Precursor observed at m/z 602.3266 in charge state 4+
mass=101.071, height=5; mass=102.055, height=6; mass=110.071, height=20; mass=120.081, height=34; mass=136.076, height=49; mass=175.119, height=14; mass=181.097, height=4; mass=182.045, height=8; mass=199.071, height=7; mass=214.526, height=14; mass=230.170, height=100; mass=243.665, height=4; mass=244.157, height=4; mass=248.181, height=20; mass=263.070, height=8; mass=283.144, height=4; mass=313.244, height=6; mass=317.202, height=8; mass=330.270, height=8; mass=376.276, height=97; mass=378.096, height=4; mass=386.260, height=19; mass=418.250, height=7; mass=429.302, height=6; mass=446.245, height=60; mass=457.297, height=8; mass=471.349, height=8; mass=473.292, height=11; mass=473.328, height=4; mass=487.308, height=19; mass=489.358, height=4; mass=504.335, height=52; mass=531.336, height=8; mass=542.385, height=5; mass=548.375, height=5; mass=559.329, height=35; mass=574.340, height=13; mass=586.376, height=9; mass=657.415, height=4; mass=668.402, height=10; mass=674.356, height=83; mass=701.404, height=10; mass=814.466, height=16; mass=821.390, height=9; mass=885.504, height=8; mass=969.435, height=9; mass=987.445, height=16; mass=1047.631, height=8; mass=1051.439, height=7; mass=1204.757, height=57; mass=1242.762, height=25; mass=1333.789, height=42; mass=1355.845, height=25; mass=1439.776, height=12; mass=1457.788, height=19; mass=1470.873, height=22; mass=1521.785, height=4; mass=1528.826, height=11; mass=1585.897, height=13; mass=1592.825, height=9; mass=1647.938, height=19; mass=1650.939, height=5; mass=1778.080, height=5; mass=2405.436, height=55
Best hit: [+229.1629]-SEIDM[+15.9949]N[+0.9840]DIK[+229.1629]AFYQK[+229.1629]
Assignment confidence: very high
Calculated monoisotopic mass: 2405.2757 Da
Precursor mass error: +0.7 ppm
Explained intensity: 67%
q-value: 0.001
Taxon: Homo sapiens
Peaks accounted for: 101.071 = imm. Q, 102.055 = imm. E, 120.081 = imm. F, 136.076 = imm. Y, 230.170 = cleaved tag, 244.157 = y2-NH3++, 263.070 = internal-DM[+15.9949], 317.202 = b1+, 376.276 = y1+, 378.096 = internal-DM[+15.9949]N[+0.9840], 418.250 = a2+, 429.302 = internal-K[+229.1629]A, 446.245 = b2+, 471.349 = internal-IK[+229.1629], 487.308 = y2-NH3+, 504.335 = y2+, 531.336 = a3+, 542.385 = internal-IK[+229.1629]A, 559.329 = b3+, 586.376 = internal-DIK[+229.1629], 657.415 = internal-DIK[+229.1629]A, 674.356 = b4+, 701.404 = internal-N[+0.9840]DIK[+229.1629], 814.466 = y4+, 821.390 = b5+, 885.504 = y5+, 987.445 = b7-CH4SO+, 1051.439 = b7+, 1242.762 = y6+, 1355.845 = y7+, 1457.788 = b9-CH4SO+, 1470.873 = y8+, 1521.785 = b9+, 1528.826 = b10-CH4SO+, 1585.897 = y9+, 1592.825 = b10+

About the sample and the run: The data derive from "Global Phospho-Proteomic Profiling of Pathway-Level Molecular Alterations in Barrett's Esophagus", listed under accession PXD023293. The sample material stems from Homo sapiens. Sample conditions: material: esophageal biopsy; multiplexed: Barrett's esophagus, paired adjacent normal and non-Barrett's control biopsies. The proteins were cleaved with trypsin. Acquisition was done on Q Exactive HF-X. These are deconvoluted peaks, so an ion of higher charge, the precursor included, can appear at its 1+ m/z.